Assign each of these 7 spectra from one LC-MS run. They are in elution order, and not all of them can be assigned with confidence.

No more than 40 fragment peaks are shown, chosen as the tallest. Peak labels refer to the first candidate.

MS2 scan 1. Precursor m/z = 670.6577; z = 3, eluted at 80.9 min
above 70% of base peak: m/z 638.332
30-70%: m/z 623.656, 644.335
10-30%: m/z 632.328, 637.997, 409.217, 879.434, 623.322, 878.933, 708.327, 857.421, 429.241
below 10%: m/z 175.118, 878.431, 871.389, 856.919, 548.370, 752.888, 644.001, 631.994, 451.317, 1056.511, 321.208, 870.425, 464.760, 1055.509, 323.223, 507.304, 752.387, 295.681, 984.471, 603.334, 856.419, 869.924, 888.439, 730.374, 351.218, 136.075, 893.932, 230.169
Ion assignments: 637.997 precursor-H3PO4+++, 409.217 y3, 708.327 y6, 429.241 b5-H3PO4++, 175.118 y1, 871.389 y7, 752.888 b11-H3PO4++ iso1, 1056.511 y9 iso1, 464.760 b6-H3PO4++, 1055.509 y9, 752.387 b11-H3PO4++, 295.681 b2++, 984.471 y8, 136.075 imm. Y
Candidate sequences:
- [TMTpro]-ERPTS[Phospho]AIYPSDSFR | 80%
- [TMTpro]-ERPT[Phospho]SAIYPSDSFR | 20%
Localization is not certain.
Measured neutral mass: 2008.951 Da

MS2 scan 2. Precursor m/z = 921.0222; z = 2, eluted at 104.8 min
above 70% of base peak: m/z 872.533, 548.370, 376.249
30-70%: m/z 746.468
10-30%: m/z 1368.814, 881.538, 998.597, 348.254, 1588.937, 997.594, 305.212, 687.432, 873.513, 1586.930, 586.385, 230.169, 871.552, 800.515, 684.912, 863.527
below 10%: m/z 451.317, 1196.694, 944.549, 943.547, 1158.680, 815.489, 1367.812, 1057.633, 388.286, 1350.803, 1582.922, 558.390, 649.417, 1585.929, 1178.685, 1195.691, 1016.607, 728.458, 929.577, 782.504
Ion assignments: 548.370 y2, 376.249 b1, 746.468 y4, 348.254 a1, 997.594 b8-H3PO4, 305.212 whole tag, 687.432 b4, 586.385 b3, 871.552 b6, 800.515 b5, 451.317 y1, 944.549 y7-H3PO4 iso1, 943.547 y7-H3PO4, 815.489 y5-H3PO4, 1367.812 y11-H3PO4, 558.390 a3, 649.417 y3, 1195.691 b10-H3PO4, 728.458 y4-H2O, 782.504 b5-H2O
Candidate sequences:
- [TMTpro]-APLTLAGS[Phospho]PTPK[TMTpro] | 99%
Modifications: a TMTpro tag on the N-terminus, phosphorylation on S8 and a TMTpro tag on K12
Share of listed intensity explained: 54%
Measured neutral mass: 1840.030 Da

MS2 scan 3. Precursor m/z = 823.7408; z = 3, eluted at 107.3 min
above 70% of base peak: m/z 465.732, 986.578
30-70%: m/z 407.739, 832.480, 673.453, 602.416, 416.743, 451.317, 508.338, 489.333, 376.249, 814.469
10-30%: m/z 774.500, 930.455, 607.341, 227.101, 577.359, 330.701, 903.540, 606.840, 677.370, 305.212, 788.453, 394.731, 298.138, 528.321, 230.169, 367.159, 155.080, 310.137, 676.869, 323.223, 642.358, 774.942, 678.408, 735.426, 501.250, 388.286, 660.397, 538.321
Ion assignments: 465.732 y6++, 986.578 b7-H3PO4, 832.480 y6-H3PO4, 673.453 b4, 602.416 b3, 416.743 y6-H3PO4++, 451.317 y1, 508.338 y2, 489.333 b2, 376.249 b1, 774.500 b5, 930.455 y6, 227.101 int. PE, 577.359 y3-H3PO4, 903.540 b6, 305.212 whole tag, 298.138 int. PEA, 155.080 int. PG, 678.408 y4-H3PO4, 735.426 y5-H3PO4, 501.250 y7++
Candidate sequences:
- [TMTpro]-ALLATET[Phospho]PEASAPGTS[Phospho]GK[TMTpro] | 95%
Modifications: a TMTpro tag on the N-terminus, phosphorylation on T7, phosphorylation on S16 and a TMTpro tag on K18
Share of listed intensity explained: 67%
Measured neutral mass: 2468.201 Da

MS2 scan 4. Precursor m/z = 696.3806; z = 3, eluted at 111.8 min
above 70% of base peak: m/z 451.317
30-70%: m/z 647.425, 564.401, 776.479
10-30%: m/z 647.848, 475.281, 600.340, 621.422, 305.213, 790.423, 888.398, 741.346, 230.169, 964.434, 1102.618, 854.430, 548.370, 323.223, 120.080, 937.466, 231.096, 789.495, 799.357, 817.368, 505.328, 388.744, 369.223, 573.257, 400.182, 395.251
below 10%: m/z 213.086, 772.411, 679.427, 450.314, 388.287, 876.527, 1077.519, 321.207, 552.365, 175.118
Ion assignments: 451.317 y1, 564.401 y2, 776.479 y4, 475.281 b2-H3PO4, 305.213 whole tag, 741.346 b4, 854.430 b5, 937.466 b6-H2O, 388.744 y4++, 573.257 b2, 679.427 y3
Candidate sequences:
- [TMTpro]-ST[Phospho]PAITLENPDIK[TMTpro] | 80%
- [TMTpro]-S[Phospho]TPAITLENPDIK[TMTpro] | 15%
Localization is not certain.
Measured neutral mass: 2086.120 Da

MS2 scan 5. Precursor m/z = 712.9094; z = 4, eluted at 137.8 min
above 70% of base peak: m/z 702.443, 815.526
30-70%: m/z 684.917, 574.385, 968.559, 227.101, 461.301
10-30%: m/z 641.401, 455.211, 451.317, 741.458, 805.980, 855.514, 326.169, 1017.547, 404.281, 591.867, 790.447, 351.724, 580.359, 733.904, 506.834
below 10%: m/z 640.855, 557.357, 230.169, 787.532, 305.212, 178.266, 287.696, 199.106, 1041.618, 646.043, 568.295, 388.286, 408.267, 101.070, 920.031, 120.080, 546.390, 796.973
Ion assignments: 702.443 b4, 815.526 b5, 684.917 y7-H3PO4++, 574.385 b3, 968.559 y12-H3PO4++, 227.101 int. PE, 461.301 b2, 641.401 y6-H3PO4++, 455.211 int. PEVE, 741.458 y8-H3PO4++, 805.980 y9-H3PO4++, 855.514 y10-H3PO4++, 326.169 int. PEV, 1017.547 y12++, 404.281 b1, 591.867 y5-H3PO4++, 790.447 y8++, 580.359 y2, 733.904 y7++, 506.834 y3++, 640.855 y5++, 557.357 y4++, 787.532 a5, 305.212 whole tag, 199.106 int. PE-CO, 1041.618 b7, 568.295 int. PEVEL, 101.070 imm. Q, 920.031 y11-H3PO4++, 546.390 a3
Candidate sequences:
- [TMTpro]-VGIQLPEVELSVS[Phospho]TK[TMTpro]K[TMTpro]E | 90%
- [TMTpro]-VGIQLPEVELSVST[Phospho]K[TMTpro]K[TMTpro]E | 10%
Localization is not certain.
Modifications: a TMTpro tag on the N-terminus, phosphorylation on S13, a TMTpro tag on K15 and a TMTpro tag on K16
Share of listed intensity explained: 88%
Measured neutral mass: 2847.608 Da

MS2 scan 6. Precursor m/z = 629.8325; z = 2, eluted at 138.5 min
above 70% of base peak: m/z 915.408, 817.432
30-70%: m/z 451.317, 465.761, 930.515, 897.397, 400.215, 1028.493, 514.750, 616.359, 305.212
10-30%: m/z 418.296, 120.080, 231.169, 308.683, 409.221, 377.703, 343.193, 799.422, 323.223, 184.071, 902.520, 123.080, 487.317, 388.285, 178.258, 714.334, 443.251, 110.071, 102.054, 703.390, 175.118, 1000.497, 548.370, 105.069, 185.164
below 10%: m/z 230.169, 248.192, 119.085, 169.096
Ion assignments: 915.408 b5, 817.432 b5-H3PO4, 930.515 b6-H3PO4, 897.397 b5-H2O, 1028.493 b6, 616.359 b3-H3PO4, 305.212 whole tag, 418.296 b1, 231.169 y2, 487.317 b2-H3PO4, 714.334 b3, 102.054 imm. E, 703.390 b4-H3PO4, 1000.497 a6
Candidate sequences:
- [TMTpro]-LS[Phospho]ESNLVI | 99%
Modifications: a TMTpro tag on the N-terminus and phosphorylation on S2
Share of listed intensity explained: 49%
Measured neutral mass: 1257.650 Da

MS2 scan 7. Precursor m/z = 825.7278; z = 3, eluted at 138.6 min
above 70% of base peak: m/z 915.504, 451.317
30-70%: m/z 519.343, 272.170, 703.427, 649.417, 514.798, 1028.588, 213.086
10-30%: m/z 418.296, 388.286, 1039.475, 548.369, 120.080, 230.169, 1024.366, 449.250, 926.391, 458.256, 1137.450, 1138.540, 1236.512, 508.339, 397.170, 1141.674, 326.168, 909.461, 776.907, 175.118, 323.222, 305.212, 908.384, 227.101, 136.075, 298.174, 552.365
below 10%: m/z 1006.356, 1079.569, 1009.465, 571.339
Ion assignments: 915.504 b6, 519.343 b2, 272.170 y2, 703.427 b4, 1028.588 b7, 213.086 int. PD, 418.296 b1, 1024.366 y9-H3PO4, 1137.450 y10-H3PO4, 1236.512 y11-H3PO4, 397.170 int. PSPD, 1141.674 b8, 326.168 int. PDI, 175.118 y1, 305.212 whole tag
Candidate sequences:
- [TMTpro]-LTPSPDIIVLSDNEAS[Phospho]S[Phospho]PR | 50%
- [TMTpro]-LTPSPDIIVLS[Phospho]DNEASS[Phospho]PR | 40%
- [TMTpro]-LTPSPDIIVLS[Phospho]DNEAS[Phospho]SPR | 5%
Localization is not certain.
Measured neutral mass: 2474.162 Da

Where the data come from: Phosphoproteomics runs (pSer/pThr/pTyr) of TMT-labelled multiplexed samples, acquired in several TMT batches, each fractionated before LC-MS. Recorded for this sample: fraction: 6. The protein sample was treated with trypsin for digestion. Fragmentation was done with HCD.